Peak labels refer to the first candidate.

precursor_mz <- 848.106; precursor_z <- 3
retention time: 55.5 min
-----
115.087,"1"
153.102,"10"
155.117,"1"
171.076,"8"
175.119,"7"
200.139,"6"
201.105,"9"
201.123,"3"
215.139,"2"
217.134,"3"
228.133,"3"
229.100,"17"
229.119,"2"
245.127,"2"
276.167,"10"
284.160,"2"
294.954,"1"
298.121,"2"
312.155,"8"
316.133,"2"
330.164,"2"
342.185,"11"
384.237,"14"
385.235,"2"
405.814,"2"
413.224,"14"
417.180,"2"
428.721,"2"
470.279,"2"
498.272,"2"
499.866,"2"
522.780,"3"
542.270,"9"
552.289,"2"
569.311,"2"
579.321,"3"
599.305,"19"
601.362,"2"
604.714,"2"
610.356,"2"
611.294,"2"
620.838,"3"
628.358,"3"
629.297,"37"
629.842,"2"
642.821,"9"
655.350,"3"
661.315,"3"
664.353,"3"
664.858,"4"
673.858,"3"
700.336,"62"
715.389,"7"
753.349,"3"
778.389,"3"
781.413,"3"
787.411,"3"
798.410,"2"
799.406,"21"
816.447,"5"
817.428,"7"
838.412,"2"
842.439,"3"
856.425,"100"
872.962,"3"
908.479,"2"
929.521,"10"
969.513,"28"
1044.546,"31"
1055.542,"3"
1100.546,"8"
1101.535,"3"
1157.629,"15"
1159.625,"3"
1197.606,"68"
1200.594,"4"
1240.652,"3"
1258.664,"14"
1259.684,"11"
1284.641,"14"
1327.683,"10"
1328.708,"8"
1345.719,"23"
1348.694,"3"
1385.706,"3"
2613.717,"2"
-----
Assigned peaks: [(175.12, "y1"), (200.14, "a2"), (201.11, "int(PM-28)"), (201.12, "int(LD-28)"), (215.14, "int(TL)"), (217.13, "int(PF-28)"), (228.13, "b2"), (229.10, "int(PM)"), (229.12, "int(LD)"), (245.13, "int(PF)"), (276.17, "y2"), (298.12, "int(SPM-18)"), (312.16, "int(TLD-18)"), (316.13, "int(SPM)"), (330.16, "int(TLD)"), (342.19, "int(PML)"), (384.24, "b3"), (413.22, "y3"), (417.18, "int(TSPM)"), (428.72, "y8^2"), (498.27, "int(PMLGV)"), (522.78, "b9^2"), (542.27, "y4"), (569.31, "int(PMLGVA)"), (579.32, "b10^2"), (599.31, "y11^2"), (610.36, "b5-18"), (611.29, "y5-18"), (620.84, "b11-18^2"), (628.36, "b5"), (629.30, "y5"), (629.84, "b11^2"), (642.82, "y12^2"), (661.32, "int(PFSTLD)"), (664.35, "b12-18^2"), (664.86, "b12-18^2 13C"), (700.34, "y6"), (715.39, "b6"), (778.39, "b14-18^2"), (787.41, "b14^2"), (799.41, "y7"), (816.45, "b7"), (838.41, "y8-18"), (842.44, "prec-17^3"), (856.43, "y8"), (929.52, "b8"), (969.51, "y9"), (1044.55, "b9"), (1100.55, "y10"), (1157.63, "b10"), (1197.61, "y11"), (1240.65, "b11-18"), (1258.66, "b11"), (1284.64, "y12"), (1327.68, "b12-18"), (1345.72, "b12"), (1385.71, "y13")]
Best match: NLRPFSTLDLTSPMLGVASEHTR [0.99]
Theoretical neutral mass: 2541.3010 Da
Share of listed intensity explained: 87%
From protein: Pleckstrin homology domain-containing family G member 6 (PLEKHG6, Q3KR16)
Protein positions: 386-408
Protein's organism: Homo sapiens
Measured neutral mass: 2541.296 Da
Order not fixed by the main ion series: N1-L2, P4-F5

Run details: Taxonomy: Homo sapiens. Digestion was done with trypsin. The fragmentation method was HCD.